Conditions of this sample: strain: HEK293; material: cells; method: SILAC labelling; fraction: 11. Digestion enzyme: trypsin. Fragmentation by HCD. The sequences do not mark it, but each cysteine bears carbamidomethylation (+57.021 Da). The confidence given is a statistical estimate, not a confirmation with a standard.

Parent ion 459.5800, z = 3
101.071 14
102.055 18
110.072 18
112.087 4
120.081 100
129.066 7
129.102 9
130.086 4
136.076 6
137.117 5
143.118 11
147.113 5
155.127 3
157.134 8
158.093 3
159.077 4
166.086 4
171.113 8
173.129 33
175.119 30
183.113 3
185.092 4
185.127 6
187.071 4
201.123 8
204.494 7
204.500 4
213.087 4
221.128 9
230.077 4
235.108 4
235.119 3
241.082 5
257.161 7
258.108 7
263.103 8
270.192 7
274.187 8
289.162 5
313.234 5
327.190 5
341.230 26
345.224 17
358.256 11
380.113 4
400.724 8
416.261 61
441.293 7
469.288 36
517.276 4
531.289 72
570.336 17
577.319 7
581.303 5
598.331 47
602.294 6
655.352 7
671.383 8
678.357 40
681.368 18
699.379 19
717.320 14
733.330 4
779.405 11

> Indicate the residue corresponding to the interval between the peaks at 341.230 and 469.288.
Gap 128.058: glutamine (Q), residue mass 128.059.

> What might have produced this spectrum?
RIAQETFDAAVR - very strong

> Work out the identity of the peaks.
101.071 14 imm Q
102.055 18 imm E
110.072 18 unknown
112.087 4 imm R-NH3
120.081 100 imm F
129.066 7 unknown
129.102 9 unknown
130.086 4 unknown
136.076 6 unknown
137.117 5 unknown
143.118 11 int(AV-CO)
147.113 5 unknown
155.127 3 unknown
157.134 8 int(IA-CO)
158.093 3 y1-NH3
159.077 4 int(DA-CO)
166.086 4 unknown
171.113 8 int(AV)
173.129 33 unknown
175.119 30 y1
183.113 3 unknown
185.092 4 unknown
185.127 6 int(IA)
187.071 4 int(DA)
201.123 8 unknown
204.494 7 unknown
204.500 4 unknown
213.087 4 unknown
221.128 9 unknown
230.077 4 unknown
235.108 4 int(FD-CO)
235.119 3 unknown
241.082 5 unknown
257.161 7 y2-NH3
258.108 7 int(QE)
263.103 8 int(FD)
270.192 7 b2
274.187 8 y2
289.162 5 unknown
313.234 5 a3
327.190 5 unknown
341.230 26 b3
345.224 17 y3
358.256 11 unknown
380.113 4 unknown
400.724 8 unknown
416.261 61 y4
441.293 7 a4
469.288 36 b4
517.276 4 unknown
531.289 72 y5
570.336 17 a5
577.319 7 unknown
581.303 5 b5-NH3
598.331 47 b5
602.294 6 unknown
655.352 7 unknown
671.383 8 a6
678.357 40 y6
681.368 18 b6-H2O
699.379 19 b6
717.320 14 unknown
733.330 4 unknown
779.405 11 y7

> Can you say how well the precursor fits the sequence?
The computed m/z is 459.5809; the error is therefore -1.9 ppm.

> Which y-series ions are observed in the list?
y1, y2, y3, y4, y5, y6 and y7.

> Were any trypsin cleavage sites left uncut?
Missed cleavages: 1; C-terminal to R1.